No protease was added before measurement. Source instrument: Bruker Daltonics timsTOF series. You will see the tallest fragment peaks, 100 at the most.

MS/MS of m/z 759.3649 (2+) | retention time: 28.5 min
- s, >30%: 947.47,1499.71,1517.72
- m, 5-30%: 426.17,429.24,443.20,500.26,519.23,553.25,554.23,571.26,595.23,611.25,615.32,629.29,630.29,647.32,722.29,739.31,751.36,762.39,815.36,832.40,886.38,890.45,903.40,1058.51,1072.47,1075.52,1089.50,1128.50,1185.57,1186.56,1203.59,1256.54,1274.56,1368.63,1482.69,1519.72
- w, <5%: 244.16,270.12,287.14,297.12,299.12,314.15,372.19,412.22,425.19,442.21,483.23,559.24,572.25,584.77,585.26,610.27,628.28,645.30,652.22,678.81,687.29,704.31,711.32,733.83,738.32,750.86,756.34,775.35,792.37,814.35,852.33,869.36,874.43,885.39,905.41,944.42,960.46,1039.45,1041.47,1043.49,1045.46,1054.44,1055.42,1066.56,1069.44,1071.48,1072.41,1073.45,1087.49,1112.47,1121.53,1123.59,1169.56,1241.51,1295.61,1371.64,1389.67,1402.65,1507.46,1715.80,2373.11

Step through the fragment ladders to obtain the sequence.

The neutral mass calculated from the precursor m/z 759.3649 and charge 2+ is 1516.715 Da.

Series: y; read from: C-terminus; start: water plus a proton (19.018):
y2 244.16: +225.14 = possibly K + P (order not shown)
y4 429.24: +185.08 = possibly A + N, or G + Q (order not shown)
y5 615.32: +186.08 = W
y6 762.39: +147.07 = F
y7 890.45: +128.06 = Q
y8 947.47: +57.02 = G
y9 1075.52: +128.05 = Q
y10 1203.59: +128.07 = Q
y11 1389.67: +186.08 = W
Whole peptide (MH+) minus the last y ion: 128.05 = Q

Starting from a proton (1.007), the b series reads from the N-terminus:
b(n) 443.20: +442.19 = a gap that this step does not resolve
b(n) 571.26: +128.06 = Q
b(n) 628.28: +57.02 = G
b(n) 756.34: +128.06 = Q
b(n) 903.40: +147.06 = F
b(n) 1089.50: +186.10 = W

Together the steps give QWQQGQFW(185.08 Da)(225.14 Da), with each open stretch written as its mass.

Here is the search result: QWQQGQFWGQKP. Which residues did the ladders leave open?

Gap 185.08 -> GQ (185.080)
Gap 225.14 -> KP (225.148)
Its calculated mass is 1516.721 Da, and the precursor gives 1516.715.

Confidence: secure
Fragment matches:
1517.72  parent
947.47  y8
1203.59  y10
1075.52  y9
615.32  y5
762.39  y6
886.38  b7-NH3
739.31  b6-NH3
426.17  b3-NH3
429.24  y4
1058.51  y9-NH3
554.23  b4-NH3
1186.56  y10-NH3
611.25  b5-NH3
443.20  b3
571.26  b4
1089.50  b8
1072.47  b8-NH3
890.45  y7
903.40  b7
519.23  internal-GQFW
553.25  b4-H2O
1274.56  b10
1128.50  b9-H2O
500.26  internal-WGQK
1256.54  b10-H2O
287.14  a2
1402.65  b11
425.19  b3-H2O
885.39  b7-H2O
628.28  b5
756.34  b6
1389.67  y11
738.32  b6-H2O
750.86  parent-NH3^2
244.16  y2
1071.48  b8-H2O
442.21  internal-QQGQ
412.22  y4-NH3
610.27  b5-H2O